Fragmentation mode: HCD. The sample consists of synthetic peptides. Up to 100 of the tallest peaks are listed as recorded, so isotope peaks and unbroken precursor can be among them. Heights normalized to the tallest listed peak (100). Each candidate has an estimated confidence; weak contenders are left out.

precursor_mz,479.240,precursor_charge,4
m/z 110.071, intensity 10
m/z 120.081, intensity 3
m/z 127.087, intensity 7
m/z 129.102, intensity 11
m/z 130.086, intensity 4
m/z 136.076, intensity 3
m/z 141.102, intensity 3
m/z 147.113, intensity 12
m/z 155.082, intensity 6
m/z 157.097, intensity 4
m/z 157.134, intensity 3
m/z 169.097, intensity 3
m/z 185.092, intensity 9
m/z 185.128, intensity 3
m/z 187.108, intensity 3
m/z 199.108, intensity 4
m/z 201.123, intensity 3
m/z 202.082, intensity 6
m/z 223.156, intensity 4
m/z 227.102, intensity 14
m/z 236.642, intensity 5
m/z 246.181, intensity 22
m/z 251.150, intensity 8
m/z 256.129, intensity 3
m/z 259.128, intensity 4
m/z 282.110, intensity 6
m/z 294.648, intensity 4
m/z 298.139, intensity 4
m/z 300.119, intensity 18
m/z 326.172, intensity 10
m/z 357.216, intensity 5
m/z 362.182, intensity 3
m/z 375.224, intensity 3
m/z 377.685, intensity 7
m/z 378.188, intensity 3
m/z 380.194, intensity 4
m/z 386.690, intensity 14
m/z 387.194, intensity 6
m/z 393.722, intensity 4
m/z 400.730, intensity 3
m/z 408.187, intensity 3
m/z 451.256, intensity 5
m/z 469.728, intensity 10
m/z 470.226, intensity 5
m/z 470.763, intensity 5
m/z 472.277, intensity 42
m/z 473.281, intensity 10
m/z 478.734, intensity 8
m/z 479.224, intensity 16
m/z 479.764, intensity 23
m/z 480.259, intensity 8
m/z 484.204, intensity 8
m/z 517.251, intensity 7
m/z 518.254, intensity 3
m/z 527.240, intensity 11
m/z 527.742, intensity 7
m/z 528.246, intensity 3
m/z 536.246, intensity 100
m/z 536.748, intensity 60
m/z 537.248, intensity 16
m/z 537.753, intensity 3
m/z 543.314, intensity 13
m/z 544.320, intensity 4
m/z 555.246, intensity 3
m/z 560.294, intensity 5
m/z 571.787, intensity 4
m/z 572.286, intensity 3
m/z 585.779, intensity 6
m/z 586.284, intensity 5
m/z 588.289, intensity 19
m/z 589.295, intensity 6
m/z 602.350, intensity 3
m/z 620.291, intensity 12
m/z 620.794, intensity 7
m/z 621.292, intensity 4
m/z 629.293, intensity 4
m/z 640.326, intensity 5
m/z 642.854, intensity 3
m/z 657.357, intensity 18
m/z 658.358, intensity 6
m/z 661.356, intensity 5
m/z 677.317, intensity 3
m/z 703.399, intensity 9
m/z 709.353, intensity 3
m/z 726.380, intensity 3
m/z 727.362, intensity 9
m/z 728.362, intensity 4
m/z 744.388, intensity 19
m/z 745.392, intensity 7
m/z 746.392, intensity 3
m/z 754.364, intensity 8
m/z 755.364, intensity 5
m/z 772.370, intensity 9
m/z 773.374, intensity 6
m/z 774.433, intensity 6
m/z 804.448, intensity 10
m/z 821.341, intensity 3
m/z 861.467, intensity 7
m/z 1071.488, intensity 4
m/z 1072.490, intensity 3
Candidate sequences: {"HLEHAPSPSDVSNAPEVK": "confident, 99%"}
Modified residues: none
Elemental formula: C82H128N24O29
Calculated mass: 1912.9279 Da
Explained intensity: 82%
Neutral mass: 1912.931 Da
Order taken from the database: H1-L2, P6-S7, P8-D10
Fragment annotation:
- b10++, 536.246
- b10++ M+1, 536.748
- y4, 472.277
- y2, 246.181
- y7, 744.388
- b5, 588.289
- y6, 657.357
- internal-PSD, 300.119
- b10++ M+2, 537.248
- internal-PE, 227.102
- b7++, 386.690
- y5, 543.314
- b12-H2O++, 620.291
- y1, 147.113
- y1-H2O, 129.102
- b10-H2O++, 527.240
- b9-H2O++, 469.728
- y4 M+1, 473.281
- imm. H, 110.071
- internal-PEV, 326.172
- b7, 772.370
- internal-PS, 185.092
- y7-NH3, 727.362
- b2, 251.150
- internal-PSPSD, 484.204
- b7-H2O, 754.364
- b4, 517.251
- y7 M+1, 745.392
- b12-H2O++ M+1, 620.794
- b7-H2O++, 377.685
- b10-H2O++ M+1, 527.742
- b11++, 585.779
- y6 M+1, 658.358
- b5 M+1, 589.295
- b7 M+1, 773.374
- internal-PSD-H2O, 282.110
- b7++ M+1, 387.194
- internal-SN, 202.082
- b9-H2O++ M+1, 470.226
- y4++, 236.642
- y6-NH3, 640.326
- y3-H2O, 357.216
- a5, 560.294
- b11++ M+1, 586.284
- b7-H2O M+1, 755.364
- y1-NH3, 130.086
- internal-PS-CO, 157.097
- y5 M+1, 544.320
- b5++, 294.648
- b10, 1071.488
- a2, 223.156
- b12++, 629.293
- b4++, 259.128
- y11++, 571.787
- y7-NH3 M+1, 728.362
- internal-APE, 298.139
- b3, 380.194
- internal-PE-CO, 199.108
- b12-H2O++ M+2, 621.292
- internal-AP-CO, 141.102
- internal-AP, 169.097
- b10++ M+3, 537.753
- internal-APS, 256.129
- b7-H2O++ M+1, 378.188
- y3, 375.224
- b10-H2O++ M+2, 528.246
- y11++ M+1, 572.286
- b3-H2O, 362.182
- y7 M+2, 746.392
- internal-VS, 187.108
- b10 M+1, 1072.490
- y7-H2O, 726.380
- b4 M+1, 518.254
- b13-H2O++, 677.317